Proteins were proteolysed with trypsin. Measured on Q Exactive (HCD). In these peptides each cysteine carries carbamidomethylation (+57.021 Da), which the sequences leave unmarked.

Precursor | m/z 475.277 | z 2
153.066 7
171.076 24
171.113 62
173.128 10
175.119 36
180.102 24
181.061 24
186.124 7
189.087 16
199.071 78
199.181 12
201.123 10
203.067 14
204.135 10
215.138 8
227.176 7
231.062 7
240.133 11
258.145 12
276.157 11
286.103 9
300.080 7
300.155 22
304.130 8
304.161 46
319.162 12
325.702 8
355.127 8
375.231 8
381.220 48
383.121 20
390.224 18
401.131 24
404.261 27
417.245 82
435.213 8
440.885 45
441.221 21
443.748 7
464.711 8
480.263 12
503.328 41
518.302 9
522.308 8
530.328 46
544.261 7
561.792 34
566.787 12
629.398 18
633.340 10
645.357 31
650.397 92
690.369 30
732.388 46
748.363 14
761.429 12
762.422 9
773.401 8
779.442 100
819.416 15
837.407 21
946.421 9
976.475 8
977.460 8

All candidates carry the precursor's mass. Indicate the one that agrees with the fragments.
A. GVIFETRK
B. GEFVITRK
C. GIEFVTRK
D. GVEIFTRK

C.

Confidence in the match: highly likely, 90%
Marked peaks:
779.442,y6
650.397,y5
171.113,b2
381.220,y6-H2O++
503.328,y4
404.261,y3
300.155,b3
390.224,y6++
761.429,y6-H2O
325.702,y5++